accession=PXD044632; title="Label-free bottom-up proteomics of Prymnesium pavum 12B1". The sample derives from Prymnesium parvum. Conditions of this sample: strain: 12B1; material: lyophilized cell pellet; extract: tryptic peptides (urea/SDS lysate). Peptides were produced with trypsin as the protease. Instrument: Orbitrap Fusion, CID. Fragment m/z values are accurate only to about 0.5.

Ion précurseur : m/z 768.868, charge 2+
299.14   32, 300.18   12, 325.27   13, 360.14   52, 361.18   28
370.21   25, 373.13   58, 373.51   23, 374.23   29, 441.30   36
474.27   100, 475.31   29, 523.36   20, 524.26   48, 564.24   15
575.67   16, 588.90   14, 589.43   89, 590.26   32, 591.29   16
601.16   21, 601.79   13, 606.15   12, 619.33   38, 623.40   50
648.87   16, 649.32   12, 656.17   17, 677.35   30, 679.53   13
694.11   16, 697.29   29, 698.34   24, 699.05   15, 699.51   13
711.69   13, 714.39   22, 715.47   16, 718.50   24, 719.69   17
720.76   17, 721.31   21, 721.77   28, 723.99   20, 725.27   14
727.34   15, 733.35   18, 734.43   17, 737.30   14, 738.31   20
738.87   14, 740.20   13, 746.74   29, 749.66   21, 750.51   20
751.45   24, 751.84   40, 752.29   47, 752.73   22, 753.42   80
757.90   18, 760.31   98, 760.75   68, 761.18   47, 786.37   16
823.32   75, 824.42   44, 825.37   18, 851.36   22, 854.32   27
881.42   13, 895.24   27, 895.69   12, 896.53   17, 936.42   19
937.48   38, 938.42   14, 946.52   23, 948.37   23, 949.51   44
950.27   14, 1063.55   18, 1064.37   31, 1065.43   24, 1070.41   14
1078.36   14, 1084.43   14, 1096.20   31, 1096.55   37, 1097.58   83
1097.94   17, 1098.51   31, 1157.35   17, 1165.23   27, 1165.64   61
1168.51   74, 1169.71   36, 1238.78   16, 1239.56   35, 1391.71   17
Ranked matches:
1. ALNAAC(+57.02)IAYDTPEK	very strong, 99%
Chemical formula: C66H105N17O23S
Share of listed intensity explained: 30%
Cleavages seen: 10 of 13
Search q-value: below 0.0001
Taxon: Prymnesium parvum
Labelled peaks: b(3)+ 299.14, b(4)+ 370.21, y(3)+ 373.13, b(5)+ 441.30, y(4)+ 474.27, y(4)+ 13C 475.31, y(5)+ 589.43, y(5)+ 13C 590.26, b(6)+ 601.16, b(7)-NH3+ 697.29, b(7)+ 714.39, y(13)++ 733.35, y(6)+ 752.29, p-H2O++ 760.31, y(7)+ 823.32, y(7)+ 13C 824.42, y(8)+ 936.42, b(9)+ 948.37, b(10)+ 1063.55, y(9)+ 1096.55, y(11)+ 1238.78